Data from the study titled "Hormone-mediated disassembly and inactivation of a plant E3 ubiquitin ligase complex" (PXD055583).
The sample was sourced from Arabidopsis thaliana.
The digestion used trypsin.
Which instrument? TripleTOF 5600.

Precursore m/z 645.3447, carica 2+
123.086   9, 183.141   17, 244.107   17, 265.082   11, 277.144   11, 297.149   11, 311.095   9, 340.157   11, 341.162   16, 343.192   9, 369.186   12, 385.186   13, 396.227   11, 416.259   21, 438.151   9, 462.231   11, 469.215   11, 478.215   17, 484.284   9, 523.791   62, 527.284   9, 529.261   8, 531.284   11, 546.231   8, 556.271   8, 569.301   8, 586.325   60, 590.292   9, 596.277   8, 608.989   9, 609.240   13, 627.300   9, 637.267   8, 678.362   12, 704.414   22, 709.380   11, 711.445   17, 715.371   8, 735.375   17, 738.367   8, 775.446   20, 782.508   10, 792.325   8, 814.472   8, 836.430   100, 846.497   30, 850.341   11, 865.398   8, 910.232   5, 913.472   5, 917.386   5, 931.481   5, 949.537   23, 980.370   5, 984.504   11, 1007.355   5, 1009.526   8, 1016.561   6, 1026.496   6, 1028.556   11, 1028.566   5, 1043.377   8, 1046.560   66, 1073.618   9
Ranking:
- GWPLTGFDQLR: 0.99
Calculated monoisotopic mass: 1288.6564 Da | Precursor error: +14.3 ppm | Intensity explained: 35% | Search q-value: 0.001
Labelled peaks: 836.430 y(7) | 1046.560 y(9) | 523.791 y(9)²⁺ | 416.259 y(3) | 244.107 b(2) | 735.375 y(6) | 341.162 b(3) | 678.362 y(5) | 531.284 y(4) | 1028.556 y(9)-H2O